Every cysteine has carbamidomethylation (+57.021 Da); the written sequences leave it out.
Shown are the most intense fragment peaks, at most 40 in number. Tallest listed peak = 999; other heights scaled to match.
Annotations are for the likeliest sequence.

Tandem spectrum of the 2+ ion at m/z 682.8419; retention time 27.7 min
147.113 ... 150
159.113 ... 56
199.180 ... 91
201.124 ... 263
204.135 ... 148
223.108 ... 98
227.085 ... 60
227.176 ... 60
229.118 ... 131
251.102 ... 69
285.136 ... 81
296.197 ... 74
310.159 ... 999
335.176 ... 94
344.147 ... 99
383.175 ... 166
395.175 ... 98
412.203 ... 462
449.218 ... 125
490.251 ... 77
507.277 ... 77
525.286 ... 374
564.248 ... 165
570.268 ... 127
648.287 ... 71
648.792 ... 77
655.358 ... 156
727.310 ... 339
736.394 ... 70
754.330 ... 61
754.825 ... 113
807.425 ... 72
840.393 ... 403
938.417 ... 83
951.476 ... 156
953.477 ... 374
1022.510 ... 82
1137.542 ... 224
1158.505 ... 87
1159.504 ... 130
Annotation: y1 +K 147.113, y2 +G 204.135, y3 +M 335.176, y4 +N 449.218, y5 +D 564.248, y6 +Y 727.310, y7 +I 840.393, y8 +I 953.477, b2 +GK(+226.08) 412.203, b3 +I 525.286, b2-NH3 395.175, b3-H2O 507.277, int. II-CO 199.180, int. II 227.176
Proposed peptide: GK(+226.08)IIYDNMGK
Confidence in the match: high
Modified residues: biotinylation on K2; Formula: C60H97N15O17S2; Calculated mass: 1363.6628 Da; Precursor mass error: +4.7 ppm; Share of listed intensity explained: 45%; Cleavages seen: 8 of 9; Observed mass: 1363.669 Da

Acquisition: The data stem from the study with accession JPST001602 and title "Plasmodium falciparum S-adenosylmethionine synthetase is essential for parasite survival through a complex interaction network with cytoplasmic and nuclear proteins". Recorded for this sample: organism: Plasmodium falciparum; strain: NF54; extract: streptavidin pull-down of biotinylated proteins; method: nanoLC-MS/MS Orbitrap Exploris 480 DDA positive mode. The digesting enzyme was trypsin. Fragmentation method: HCD.